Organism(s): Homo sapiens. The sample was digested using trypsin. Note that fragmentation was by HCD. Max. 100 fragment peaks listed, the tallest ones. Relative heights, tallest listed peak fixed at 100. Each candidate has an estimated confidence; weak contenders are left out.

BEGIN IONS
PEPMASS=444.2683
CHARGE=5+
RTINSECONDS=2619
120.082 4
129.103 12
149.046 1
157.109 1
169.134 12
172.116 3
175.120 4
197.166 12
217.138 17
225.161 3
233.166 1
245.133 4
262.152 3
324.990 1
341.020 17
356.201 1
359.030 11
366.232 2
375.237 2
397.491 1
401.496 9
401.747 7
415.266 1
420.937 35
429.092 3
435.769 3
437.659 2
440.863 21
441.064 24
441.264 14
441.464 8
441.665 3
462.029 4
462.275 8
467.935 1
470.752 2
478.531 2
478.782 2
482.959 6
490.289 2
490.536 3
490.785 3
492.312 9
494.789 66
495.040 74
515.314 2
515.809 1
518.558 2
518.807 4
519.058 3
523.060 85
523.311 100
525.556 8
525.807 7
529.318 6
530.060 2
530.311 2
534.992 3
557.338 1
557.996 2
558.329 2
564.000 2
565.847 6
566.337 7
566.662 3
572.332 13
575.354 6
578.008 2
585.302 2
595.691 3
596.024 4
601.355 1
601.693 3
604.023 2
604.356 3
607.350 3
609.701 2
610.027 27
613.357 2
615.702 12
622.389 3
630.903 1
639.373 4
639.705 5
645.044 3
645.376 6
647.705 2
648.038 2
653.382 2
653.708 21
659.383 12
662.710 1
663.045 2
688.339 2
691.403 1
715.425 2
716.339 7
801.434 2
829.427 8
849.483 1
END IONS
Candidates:
1. KIMIERGELFLRRISLSR | firm, 99%
Mods: none
Monoisotopic mass: 2216.2940 Da
Explained intensity: 24%
Cleavages seen: 12 of 17
From protein: Translation initiation factor eIF2B subunit alpha (EIF2B1, Q14232)
Protein positions: 91-108
Residues the ladder does not order: K1-I2, G7-E8, L9-R12
Labelled peaks: 120.082 is Imm-F, 157.109 is y1-H2O, 175.120 is y1, 225.161 is b2-NH3, 262.152 is y2, 356.201 is b3-NH3, 366.232 is y6++, 375.237 is y3, 420.937 is y10+++, 435.769 is y7-NH3++, 440.863 is precursor-NH3^5, 441.064 is precursor-NH3^5 iso1, 441.264 is precursor-NH3^5 iso2, 441.464 is precursor-NH3^5 iso3, 462.275 is y4, 470.752 is b8-NH3++, 482.959 is y12+++, 492.312 is y8-NH3++, 534.992 is y13+++, 557.338 is y5-H2O, 558.329 is y5-NH3, 565.847 is y9-NH3++, 575.354 is y5, 578.008 is y14+++, 615.702 is y15+++, 622.389 is y10-NH3++, 630.903 is y10++, 659.383 is y16+++, 715.425 is y12-NH3++